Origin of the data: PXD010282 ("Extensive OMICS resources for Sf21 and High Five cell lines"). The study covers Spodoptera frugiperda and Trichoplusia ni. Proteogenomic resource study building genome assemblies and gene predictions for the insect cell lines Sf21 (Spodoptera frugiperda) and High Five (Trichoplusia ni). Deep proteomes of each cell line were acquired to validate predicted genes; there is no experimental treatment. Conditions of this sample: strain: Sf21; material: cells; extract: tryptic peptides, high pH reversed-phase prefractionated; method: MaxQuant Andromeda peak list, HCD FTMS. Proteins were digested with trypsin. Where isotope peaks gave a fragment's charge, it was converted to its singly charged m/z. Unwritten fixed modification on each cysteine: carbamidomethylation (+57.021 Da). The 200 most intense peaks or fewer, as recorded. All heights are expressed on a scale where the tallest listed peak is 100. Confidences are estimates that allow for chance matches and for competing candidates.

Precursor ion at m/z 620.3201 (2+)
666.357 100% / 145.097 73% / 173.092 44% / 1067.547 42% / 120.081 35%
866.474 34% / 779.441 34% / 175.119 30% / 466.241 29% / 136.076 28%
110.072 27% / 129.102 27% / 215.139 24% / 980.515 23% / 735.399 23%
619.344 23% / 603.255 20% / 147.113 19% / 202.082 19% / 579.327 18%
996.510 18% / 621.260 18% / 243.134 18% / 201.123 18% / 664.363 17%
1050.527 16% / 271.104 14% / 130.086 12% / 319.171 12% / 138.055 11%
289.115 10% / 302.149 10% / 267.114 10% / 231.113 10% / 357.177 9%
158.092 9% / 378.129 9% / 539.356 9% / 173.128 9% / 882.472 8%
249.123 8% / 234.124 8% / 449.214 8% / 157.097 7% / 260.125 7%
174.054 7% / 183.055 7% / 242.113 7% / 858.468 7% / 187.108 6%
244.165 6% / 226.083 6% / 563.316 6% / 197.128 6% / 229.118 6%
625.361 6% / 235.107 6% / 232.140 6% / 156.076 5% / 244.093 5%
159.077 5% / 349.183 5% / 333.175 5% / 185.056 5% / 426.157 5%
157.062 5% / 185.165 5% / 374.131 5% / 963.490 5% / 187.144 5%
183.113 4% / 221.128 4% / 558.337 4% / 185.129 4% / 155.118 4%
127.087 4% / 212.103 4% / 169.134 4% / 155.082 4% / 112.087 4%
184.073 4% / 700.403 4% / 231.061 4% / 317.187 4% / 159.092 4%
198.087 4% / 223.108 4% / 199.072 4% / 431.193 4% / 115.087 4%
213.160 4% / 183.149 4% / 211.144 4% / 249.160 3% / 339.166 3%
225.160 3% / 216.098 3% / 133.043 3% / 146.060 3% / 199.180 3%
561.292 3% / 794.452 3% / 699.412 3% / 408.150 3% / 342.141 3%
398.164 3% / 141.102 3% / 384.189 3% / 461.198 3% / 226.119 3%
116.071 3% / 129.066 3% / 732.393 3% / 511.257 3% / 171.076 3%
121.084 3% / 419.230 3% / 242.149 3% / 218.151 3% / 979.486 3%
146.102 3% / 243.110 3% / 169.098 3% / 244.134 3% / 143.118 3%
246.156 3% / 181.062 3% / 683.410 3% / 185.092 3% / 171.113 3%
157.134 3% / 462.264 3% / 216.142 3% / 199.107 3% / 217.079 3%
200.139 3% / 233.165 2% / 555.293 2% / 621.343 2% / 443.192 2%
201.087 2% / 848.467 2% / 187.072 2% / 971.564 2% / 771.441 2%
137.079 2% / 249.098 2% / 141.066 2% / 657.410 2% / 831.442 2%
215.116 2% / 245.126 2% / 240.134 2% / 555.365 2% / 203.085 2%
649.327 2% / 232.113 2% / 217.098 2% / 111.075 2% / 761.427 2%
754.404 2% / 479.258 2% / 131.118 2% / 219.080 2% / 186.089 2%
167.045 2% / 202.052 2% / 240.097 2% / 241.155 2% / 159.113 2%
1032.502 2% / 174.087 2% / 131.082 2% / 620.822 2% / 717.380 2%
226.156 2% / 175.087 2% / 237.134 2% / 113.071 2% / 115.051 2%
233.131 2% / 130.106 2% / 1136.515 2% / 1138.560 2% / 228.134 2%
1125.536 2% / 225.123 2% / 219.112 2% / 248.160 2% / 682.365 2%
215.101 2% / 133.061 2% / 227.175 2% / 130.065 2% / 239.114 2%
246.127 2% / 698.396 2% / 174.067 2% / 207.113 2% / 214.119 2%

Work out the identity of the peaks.
112.087 is immonium R-NH3, 120.081 is immonium F, 121.084 is immonium F isotope, 131.082 is internal AS-CO, 141.066 is internal AS-H2O, 145.097 is a2, 146.102 is a2 isotope, 155.082 is b2-H2O, 158.092 is y1-NH3, 159.077 is internal AS, 173.092 is b2, 173.128 is internal SI-CO, 174.087 is internal SN-CO, 175.119 is y1, 183.113 is internal SI-H2O, 184.073 is internal SN-H2O, 201.123 is internal SI, 202.082 is internal SN, 203.085 is internal SN isotope, 207.113 is internal FS-CO, 215.116 is y2-NH3, 217.098 is internal FS-H2O, 232.140 is y2, 235.107 is internal FS, 242.113 is b3-H2O, 260.125 is b3, 271.104 is internal SNS-H2O, 289.115 is internal SNS, 302.149 is y3-NH3, 319.171 is y3, 443.192 is b5-H2O, 449.214 is y4-NH3, 461.198 is b5, 466.241 is y4, 579.327 is y5, 649.327 is y6-NH3, 666.357 is y6, 761.427 is y7-H2O, 779.441 is y7, 848.467 is y8-H2O, 866.474 is y8, 963.490 is y9-NH3, 980.515 is y9, 1050.527 is y10-NH3, 1067.547 is y10

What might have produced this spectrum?
TASNSISIFSGR
Estimated confidence: almost certain
Also possible: -

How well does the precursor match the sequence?
By calculation the m/z is 620.3200, which means an error of +0.1 ppm.